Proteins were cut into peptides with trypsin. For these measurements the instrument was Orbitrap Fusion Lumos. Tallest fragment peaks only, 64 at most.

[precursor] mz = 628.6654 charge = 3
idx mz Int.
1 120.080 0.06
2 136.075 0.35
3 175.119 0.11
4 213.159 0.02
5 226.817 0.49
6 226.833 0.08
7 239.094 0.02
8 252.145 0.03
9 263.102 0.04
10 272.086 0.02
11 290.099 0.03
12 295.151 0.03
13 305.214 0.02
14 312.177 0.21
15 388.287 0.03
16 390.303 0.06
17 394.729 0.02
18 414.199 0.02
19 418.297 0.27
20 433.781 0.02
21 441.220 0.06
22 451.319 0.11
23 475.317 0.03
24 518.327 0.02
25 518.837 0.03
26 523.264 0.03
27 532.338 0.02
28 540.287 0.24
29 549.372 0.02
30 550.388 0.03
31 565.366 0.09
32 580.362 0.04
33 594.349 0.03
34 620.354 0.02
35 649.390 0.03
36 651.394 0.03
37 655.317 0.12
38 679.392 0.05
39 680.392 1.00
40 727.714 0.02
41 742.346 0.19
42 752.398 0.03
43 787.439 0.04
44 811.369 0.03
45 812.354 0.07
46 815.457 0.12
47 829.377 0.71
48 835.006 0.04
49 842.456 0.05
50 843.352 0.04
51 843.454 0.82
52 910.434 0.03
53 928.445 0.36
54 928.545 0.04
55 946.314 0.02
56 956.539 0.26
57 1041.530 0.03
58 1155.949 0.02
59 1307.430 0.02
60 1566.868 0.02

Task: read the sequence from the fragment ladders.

A neutral mass of 1882.974 Da follows from the precursor at m/z 628.6654 with charge 3+.

y fragments, read from the C-terminus, starting with one water and one proton (19.018):
y1 175.119: +156.101 = R
y2 312.177: +137.058 = H
y3 441.220: +129.043 = E
y4 540.287: +99.067 = V
y5 655.317: +115.030 = D
y6 742.346: +87.029 = S
y7 829.377: +87.031 = S
y8 928.445: +99.068 = V
y9 1041.530: +113.085 = L/I
Last y -> MH+ (whole peptide): 842.45 = an unresolved gap

b series, N-terminal residue first, counted from a proton (1.007):
b1 418.297: +417.290 = L/I with the terminal +304.21
b2 565.366: +147.069 = F
b3 680.392: +115.026 = D
b4 843.454: +163.062 = Y
b5 956.539: +113.085 = L/I

The sequence assigned to this spectrum is (+304.21)-IFDYLVSSDVEHR, and its computed mass is 1882.975 Da. The masses do not tell L from I, so that choice is not read from the ladders.

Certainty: high, 99%
Peaks accounted for:
120.080 imm(F)
136.075 imm(Y)
175.119 y1
213.159 int(LV)
263.102 int(FD)
272.086 int(SSD-H2O)
290.099 int(SSD)
295.151 y2-NH3
305.214 tag ion
312.177 y2
390.303 a1
418.297 b1
441.220 y3
523.264 y4-NH3
540.287 y4
565.366 b2
655.317 y5
680.392 b3
742.346 y6
811.369 y7-H2O
812.354 y7-NH3
815.457 a4
829.377 y7
843.454 b4
910.434 y8-H2O
928.445 y8
928.545 a5
956.539 b5
1041.530 y9